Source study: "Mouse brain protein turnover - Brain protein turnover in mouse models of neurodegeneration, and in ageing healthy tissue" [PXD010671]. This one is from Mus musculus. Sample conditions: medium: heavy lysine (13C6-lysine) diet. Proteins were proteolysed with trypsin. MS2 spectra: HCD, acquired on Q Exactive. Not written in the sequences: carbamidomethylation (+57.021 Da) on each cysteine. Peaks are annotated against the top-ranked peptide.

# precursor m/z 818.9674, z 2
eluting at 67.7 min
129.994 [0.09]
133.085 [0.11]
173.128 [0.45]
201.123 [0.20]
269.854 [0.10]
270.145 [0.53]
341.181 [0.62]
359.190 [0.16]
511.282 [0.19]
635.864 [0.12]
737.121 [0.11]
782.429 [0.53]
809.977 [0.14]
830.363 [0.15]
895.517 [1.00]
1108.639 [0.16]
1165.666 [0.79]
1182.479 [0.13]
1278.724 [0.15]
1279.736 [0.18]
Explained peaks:
ion	m/z
y5	511.282
y8	782.429
y9	895.517
y11	1108.639
y12	1165.666
y13	1278.724
b2	201.123
b4	359.190
b3-H2O	270.145
b4-H2O	341.181
a2	173.128
y13 isotope	1279.736
Call: SLSALGNVISALAEGTK[+6.0201]
Est. probability: 90%
Mods: a heavy SILAC label on K17
Formula: C64[13C]6H123N19O25
Calculated monoisotopic mass: 1635.9139 Da
Precursor error: +3.9 ppm
Share of listed intensity explained: 84%
Order not fixed by the main ion series: S1-L2, S3-A4, N7-V8, S10-L12, A13-K17